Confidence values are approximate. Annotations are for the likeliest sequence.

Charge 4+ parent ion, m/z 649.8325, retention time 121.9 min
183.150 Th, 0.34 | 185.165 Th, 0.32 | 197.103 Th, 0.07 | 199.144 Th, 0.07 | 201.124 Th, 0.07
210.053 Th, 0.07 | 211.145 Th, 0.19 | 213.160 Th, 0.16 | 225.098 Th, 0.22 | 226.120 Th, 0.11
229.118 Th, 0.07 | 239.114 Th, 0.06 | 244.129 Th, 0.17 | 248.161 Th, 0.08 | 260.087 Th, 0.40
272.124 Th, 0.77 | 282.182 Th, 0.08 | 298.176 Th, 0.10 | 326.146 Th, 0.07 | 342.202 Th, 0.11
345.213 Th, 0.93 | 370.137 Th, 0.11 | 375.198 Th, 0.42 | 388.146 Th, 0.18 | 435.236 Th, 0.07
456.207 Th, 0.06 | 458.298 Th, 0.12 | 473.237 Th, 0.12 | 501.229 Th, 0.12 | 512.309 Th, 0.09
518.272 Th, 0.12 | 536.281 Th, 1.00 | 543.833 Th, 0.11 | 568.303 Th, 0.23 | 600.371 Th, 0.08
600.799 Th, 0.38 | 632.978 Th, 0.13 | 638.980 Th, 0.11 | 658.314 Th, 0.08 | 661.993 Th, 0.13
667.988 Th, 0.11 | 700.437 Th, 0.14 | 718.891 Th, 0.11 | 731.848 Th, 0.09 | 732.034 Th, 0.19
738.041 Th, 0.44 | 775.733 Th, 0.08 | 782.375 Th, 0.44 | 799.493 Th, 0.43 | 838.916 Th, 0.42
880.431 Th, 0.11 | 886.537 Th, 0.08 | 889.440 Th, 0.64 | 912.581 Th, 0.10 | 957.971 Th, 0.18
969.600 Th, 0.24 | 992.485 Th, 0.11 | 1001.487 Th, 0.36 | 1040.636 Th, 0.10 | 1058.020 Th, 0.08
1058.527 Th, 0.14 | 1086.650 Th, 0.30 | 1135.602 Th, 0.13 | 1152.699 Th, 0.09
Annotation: 375.198 -> y3, 536.281 -> y9²⁺, 600.799 -> y10²⁺, 658.314 -> y11²⁺, 731.848 -> y12²⁺, 782.375 -> y13²⁺, 838.916 -> y14²⁺, 889.440 -> y15²⁺, 957.971 -> y16²⁺, 638.980 -> y16³⁺, 1001.487 -> y17²⁺, 667.988 -> y17³⁺, 1058.020 -> y18²⁺, 738.041 -> y19³⁺, 775.733 -> y20³⁺, 272.124 -> b3, 880.431 -> y15-H2O²⁺, 992.485 -> y17-H2O²⁺, 244.129 -> a3, 183.150 -> internal-LP-CO, 185.165 -> internal-VL-CO, 197.103 -> internal-SH-CO, 201.124 -> internal-LS, 211.145 -> internal-LP, 213.160 -> internal-VL, 225.098 -> internal-SH, 239.114 -> internal-HT, 298.176 -> internal-PLS, 326.146 -> internal-SHT, 435.236 -> internal-PLSH, 1058.527 -> y18²⁺ 13C
Proposed peptides:
* GDVLPLSHTITFDEPRQVTDAER (confidence 0.99)
Chemical formula: C112H178N32O39
Monoisotopic mass: 2595.2929 Da
Backbone bonds with an ion: 13 of 22
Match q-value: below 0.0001
Source protein: Large ribosomal subunit protein eL13 (rpl-13, P91128)
Residues the ladder does not order: G1-V3, P15-D20, A21-R23

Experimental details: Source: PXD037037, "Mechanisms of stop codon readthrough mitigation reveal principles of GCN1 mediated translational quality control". The study's record names Caenorhabditis elegans and Homo sapiens. Enzyme: trypsin. Spectra were recorded on Q Exactive HF using HCD fragmentation.